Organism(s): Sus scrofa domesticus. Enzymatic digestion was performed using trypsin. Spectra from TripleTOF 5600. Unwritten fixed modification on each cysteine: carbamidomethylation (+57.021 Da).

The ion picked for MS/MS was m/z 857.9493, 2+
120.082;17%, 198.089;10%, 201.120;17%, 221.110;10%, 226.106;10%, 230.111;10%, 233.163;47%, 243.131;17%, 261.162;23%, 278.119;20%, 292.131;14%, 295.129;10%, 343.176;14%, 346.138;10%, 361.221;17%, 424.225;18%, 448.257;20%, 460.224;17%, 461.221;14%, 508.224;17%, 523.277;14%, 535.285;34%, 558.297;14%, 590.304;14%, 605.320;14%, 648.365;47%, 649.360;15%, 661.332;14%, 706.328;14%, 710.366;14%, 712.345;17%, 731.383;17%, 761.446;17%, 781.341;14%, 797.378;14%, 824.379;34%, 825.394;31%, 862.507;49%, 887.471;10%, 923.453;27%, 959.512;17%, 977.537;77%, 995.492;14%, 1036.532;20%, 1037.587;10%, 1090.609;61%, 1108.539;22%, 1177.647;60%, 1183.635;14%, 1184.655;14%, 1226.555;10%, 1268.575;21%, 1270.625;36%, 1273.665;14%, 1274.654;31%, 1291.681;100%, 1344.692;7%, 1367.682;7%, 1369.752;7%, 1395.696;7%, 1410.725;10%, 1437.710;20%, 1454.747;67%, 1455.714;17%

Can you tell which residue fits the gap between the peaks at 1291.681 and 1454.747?
The match is tyrosine (Y): gap 163.066, residue mass 163.063.

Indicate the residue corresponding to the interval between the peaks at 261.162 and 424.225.
It works out to 163.063, which fits tyrosine (Y) (residue mass 163.063).

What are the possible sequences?
FLYNSLDTLISSSVR (confidence 90%)

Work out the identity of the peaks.
120.082 F immonium; 233.163 a2; 261.162 b2; 361.221 y3; 424.225 b3; 448.257 y4; 535.285 y5; 648.365 y6; 761.446 y7; 862.507 y8; 959.512 y9-H2O; 977.537 y9; 1090.609 y10; 1177.647 y11; 1273.665 y12-H2O; 1274.654 y12-NH3; 1291.681 y12; 1437.710 y13-NH3; 1454.747 y13

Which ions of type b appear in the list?
b2 and b3.

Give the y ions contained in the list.
y3, y4, y5, y6, y7, y8, y9, y10, y11, y12 and y13.

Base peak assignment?
The identity of the m/z 1291.681 peak is y12: the last 12 residues (NSLDTLISSSVR), charge 1+.

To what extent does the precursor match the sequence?
Theoretical m/z = 857.9542, thus error = -5.7 ppm.